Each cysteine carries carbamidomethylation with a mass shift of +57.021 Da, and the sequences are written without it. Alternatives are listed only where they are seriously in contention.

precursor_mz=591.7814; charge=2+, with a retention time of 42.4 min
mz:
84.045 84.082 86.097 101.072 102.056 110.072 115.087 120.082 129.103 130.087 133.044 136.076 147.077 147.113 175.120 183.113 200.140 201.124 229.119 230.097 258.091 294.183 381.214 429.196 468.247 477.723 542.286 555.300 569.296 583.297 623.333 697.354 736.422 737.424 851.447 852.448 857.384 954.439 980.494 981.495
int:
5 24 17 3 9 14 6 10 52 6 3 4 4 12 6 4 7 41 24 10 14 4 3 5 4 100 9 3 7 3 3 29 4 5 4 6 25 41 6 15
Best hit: VEPCGATSSFK (99%)
Mass error: +8.1 ppm | Cleavages seen: 8 of 10 | From protein: Protein NDRG3 (NEMVEDRAFT_v1g247562, A7SUY2) | Termini: one end was not made by the enzyme
Explained peaks:
84.045 → E-H2O immonium
84.082 → K-NH3 immonium
102.056 → E immonium
120.082 → F immonium
129.103 → y1-H2O
130.087 → y1-NH3
133.044 → C(cam) immonium
147.113 → y1
201.124 → a2
229.119 → b2
230.097 → internal PC-CO
258.091 → internal PC
294.183 → y2
381.214 → y3
429.196 → y8++
468.247 → y4
477.723 → y9++
569.296 → y5
697.354 → y7
857.384 → y8
954.439 → y9

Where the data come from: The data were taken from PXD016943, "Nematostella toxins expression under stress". Organism(s): Nematostella vectensis. Experimental condition: material: whole polyps (3 females pooled); strain: North Carolina population; treatment: control (20 °C, normal conditions). For digestion, trypsin was used. Recorded with HCD fragmentation (instrument: Q Exactive).